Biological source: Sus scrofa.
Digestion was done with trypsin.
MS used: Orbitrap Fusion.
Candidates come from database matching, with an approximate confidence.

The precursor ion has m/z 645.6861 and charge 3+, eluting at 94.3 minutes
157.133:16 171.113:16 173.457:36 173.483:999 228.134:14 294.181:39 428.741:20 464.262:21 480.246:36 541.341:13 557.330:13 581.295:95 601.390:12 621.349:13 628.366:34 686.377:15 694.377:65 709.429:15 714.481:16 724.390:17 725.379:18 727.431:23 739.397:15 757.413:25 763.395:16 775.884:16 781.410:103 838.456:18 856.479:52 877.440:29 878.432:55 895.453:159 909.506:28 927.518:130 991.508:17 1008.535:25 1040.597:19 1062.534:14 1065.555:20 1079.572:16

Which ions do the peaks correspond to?
895.45,y8
927.52,b9
781.41,y7
581.30,y5
694.38,y6
878.43,y8-NH3
856.48,b8
294.18,y2
480.25,y4
628.37,b6
877.44,y8-H2O
909.51,b9-H2O
1008.54,y9
727.43,b7
464.26,b9++
428.74,b8++
1040.60,b10
991.51,y9-NH3
171.11,b2
763.40,y7-H2O
1079.57,y10
709.43,b7-H2O
228.13,int. LN
621.35,b12++
541.34,b5

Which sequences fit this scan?
AVEKLSVEALNSLTGEFK, probability 0.99